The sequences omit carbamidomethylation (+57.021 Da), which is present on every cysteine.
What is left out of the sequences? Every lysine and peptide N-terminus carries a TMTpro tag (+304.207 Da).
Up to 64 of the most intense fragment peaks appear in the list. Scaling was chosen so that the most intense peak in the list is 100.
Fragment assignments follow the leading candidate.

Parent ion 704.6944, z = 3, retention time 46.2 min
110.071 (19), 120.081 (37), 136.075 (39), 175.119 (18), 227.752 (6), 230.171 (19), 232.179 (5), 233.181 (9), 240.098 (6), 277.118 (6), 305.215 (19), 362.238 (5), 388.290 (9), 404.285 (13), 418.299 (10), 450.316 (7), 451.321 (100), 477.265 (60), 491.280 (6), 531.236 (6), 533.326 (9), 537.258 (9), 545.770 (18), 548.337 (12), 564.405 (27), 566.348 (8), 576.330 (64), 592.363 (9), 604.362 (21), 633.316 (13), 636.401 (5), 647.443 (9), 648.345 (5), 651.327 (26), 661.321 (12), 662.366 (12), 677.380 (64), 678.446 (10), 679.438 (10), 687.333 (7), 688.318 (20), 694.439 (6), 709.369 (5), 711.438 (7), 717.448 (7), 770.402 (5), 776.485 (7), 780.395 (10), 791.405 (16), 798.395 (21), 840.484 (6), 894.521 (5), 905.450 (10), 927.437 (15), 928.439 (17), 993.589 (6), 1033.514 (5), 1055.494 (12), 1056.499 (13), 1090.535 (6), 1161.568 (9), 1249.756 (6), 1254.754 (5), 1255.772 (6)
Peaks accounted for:
* 120.08 = imm. F
* 136.08 = imm. Y
* 305.22 = cleaved tag
* 451.32 = y1
* 564.41 = y2
* 633.32 = b4-H2O
* 651.33 = b4
* 678.45 = y3
* 770.40 = a5
* 798.40 = b5
* 894.52 = y5
* 927.44 = b6
* 928.44 = b6 M+1
* 1055.49 = b7
* 1056.50 = b7 M+1
Sequences that fit:
1) DSGSFEQYSENIK - confident
PTMs: only the fixed ones; Elemental formula: C80[13C]14H144N18[15N]4O32; Calculated mass: 2111.0668 Da; Precursor error: -2.6 ppm; Share of listed intensity explained: 37%; Protein: Abnormal spindle-like microcephaly-associated protein (ASPM, Q8IZT6); Protein's organism: Homo sapiens; Order not shown by the fragments: D1-S4, S9-E10

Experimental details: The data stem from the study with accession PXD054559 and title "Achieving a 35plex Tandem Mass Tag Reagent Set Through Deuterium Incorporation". This sample is of Homo sapiens origin. Experimental condition: material: cells. Proteolysis was carried out with trypsin. Fragmentation used: HCD.